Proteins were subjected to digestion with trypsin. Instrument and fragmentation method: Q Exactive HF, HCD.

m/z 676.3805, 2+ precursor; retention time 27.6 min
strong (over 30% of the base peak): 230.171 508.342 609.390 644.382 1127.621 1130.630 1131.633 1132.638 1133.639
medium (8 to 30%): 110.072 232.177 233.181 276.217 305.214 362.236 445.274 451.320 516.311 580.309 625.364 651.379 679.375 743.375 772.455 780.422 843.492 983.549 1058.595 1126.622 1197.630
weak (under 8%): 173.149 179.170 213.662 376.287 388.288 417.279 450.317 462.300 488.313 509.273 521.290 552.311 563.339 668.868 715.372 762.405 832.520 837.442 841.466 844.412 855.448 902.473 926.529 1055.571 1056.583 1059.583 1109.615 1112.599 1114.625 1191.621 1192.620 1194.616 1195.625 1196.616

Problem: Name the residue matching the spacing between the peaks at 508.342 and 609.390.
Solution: Observed difference: 101.048. Matching residue: threonine (T). Residue mass: 101.048.

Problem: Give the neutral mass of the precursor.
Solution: Mass (neutral) 1350.746 Da, computed as (m/z − 1.00728) × 2.

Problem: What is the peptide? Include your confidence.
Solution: [TMTpro]-GM[Oxidation]AYTGK[TMTpro]
Assignment confidence: 0.99
Lower-ranked matches: n/a

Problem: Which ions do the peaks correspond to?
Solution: [(644.38, "precursor-CH4SO++"), (508.34, "y2"), (609.39, "y3"), (451.32, "y1"), (305.21, "whole tag"), (679.38, "b4-CH4SO"), (516.31, "b3-CH4SO"), (772.46, "y4"), (362.24, "b1"), (780.42, "b5-CH4SO"), (843.49, "y5"), (445.27, "b2-CH4SO"), (580.31, "b3"), (743.38, "b4"), (509.27, "b2"), (926.53, "y6-CH4SO"), (837.44, "b6-CH4SO"), (552.31, "a3")]

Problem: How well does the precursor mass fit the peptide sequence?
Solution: Error +0.1 ppm vs. calculated m/z 676.3804.